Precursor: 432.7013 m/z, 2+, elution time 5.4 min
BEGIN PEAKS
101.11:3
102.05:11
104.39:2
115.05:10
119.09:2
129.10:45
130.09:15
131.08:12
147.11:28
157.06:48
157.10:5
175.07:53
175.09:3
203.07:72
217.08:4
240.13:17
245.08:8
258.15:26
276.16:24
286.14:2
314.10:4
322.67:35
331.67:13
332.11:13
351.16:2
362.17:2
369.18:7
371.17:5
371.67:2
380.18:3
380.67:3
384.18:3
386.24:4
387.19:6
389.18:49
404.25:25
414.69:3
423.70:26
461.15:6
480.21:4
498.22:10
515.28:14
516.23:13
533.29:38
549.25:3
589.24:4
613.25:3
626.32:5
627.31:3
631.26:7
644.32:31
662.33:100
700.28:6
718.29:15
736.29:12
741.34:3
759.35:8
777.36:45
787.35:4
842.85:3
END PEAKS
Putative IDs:
1) SDEEKEK, probability 0.99
Mods: none; Elemental formula: C34H57N9O17; Calculated monoisotopic mass: 863.3872 Da; Error: +0.9 ppm; Intensity explained: 81%; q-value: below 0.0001; Source protein: Protein GrpE (grpE, B2UL08); Observed mass: 863.388 Da
Ions assigned: 101.11: K immonium | 102.05: E immonium | 129.10: y1-H2O | 130.09: y1-NH3 | 147.11: y1 | 175.07: a2 | 203.07: b2 | 217.08: internal DE-CO | 245.08: internal DE | 258.15: y2-H2O | 276.16: y2 | 314.10: b3-H2O | 322.67: y5-H2O²⁺ | 331.67: y5²⁺ | 332.11: b3 | 369.18: internal EEK-H2O | 380.18: y6-H2O²⁺ | 380.67: y6-NH3²⁺ | 386.24: y3-H2O | 387.19: internal EEK | 389.18: y6²⁺ | 404.25: y3 | 423.70: precursor-H2O²⁺ | 461.15: b4 | 515.28: y4-H2O | 516.23: internal EEKE | 533.29: y4 | 589.24: b5 | 644.32: y5-H2O | 662.33: y5 | 700.28: b6-H2O | 718.29: b6 | 759.35: y6-H2O | 777.36: y6

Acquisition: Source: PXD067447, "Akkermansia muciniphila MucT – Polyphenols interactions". Species of origin: Akkermansia muciniphila ATCC BAA-835. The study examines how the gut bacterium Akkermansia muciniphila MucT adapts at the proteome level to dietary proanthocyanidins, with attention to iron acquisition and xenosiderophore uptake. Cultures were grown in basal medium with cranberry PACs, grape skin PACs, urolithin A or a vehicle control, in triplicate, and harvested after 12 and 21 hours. Conditions of this sample: strain: MucT (ATCC BAA-835); material: cells; medium: basal medium; treatment: vehicle control; time: 21 h. Proteins were cut into peptides with trypsin. These are HCD spectra acquired on Orbitrap Exploris 480.